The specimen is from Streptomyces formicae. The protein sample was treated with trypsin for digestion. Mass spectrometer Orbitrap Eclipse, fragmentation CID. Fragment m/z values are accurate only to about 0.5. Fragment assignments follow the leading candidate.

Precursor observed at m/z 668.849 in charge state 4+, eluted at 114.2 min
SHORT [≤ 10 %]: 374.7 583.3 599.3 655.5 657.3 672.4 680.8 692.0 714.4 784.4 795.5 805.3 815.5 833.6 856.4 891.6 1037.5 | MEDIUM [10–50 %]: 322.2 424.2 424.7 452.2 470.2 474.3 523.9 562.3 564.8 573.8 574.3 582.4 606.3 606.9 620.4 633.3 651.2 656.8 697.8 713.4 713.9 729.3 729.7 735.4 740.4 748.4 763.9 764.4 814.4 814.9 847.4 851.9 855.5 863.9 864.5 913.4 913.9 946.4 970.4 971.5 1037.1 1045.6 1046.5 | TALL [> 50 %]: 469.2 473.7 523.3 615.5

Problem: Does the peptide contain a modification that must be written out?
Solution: Yes, the peptide is modified: a TMTpro tag on the N-terminus.

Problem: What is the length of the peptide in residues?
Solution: A total of 22 residues.

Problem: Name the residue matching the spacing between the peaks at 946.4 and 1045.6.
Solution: Observed 99.2, residue mass 99.1, matched to valine (V).

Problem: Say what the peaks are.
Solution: 322.2 y2, 469.2 y3, 582.4 y4, 740.4 y6, 855.5 y7, 970.4 y8, 599.3 y10^2, 656.8 y11^2, 713.4 y12^2, 763.9 y13^2, 814.4 y14^2, 863.9 y15^2, 913.4 y16^2, 562.3 b3, 633.3 b4, 748.4 b5, 847.4 b6, 946.4 b7, 1045.6 b8, 680.8 b11^2, 795.5 b13^2, 851.9 b14^2, 452.2 y3-17, 1037.1 b18-18^2, 470.2 y3 iso1, 583.3 y4 iso1, 856.4 y7 iso1, 971.5 y8 iso1

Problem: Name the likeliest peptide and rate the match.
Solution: [+304.2071]-DAAADVVVTTIDNLDDASIFFR
Assignment confidence: 0.99

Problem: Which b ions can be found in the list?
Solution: b3, b4, b5, b6, b7, b8, b11, b13 and b14.

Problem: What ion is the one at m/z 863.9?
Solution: m/z 863.9 corresponds to y15^2, i.e. the last 15 residues (VTTIDNLDDASIFFR), charge 2+.

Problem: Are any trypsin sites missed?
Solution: None present.

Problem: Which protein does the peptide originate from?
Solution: Transcriptional regulator, TetR family (KY5_1550c, A0A291Q4V8), residues 90 to 111.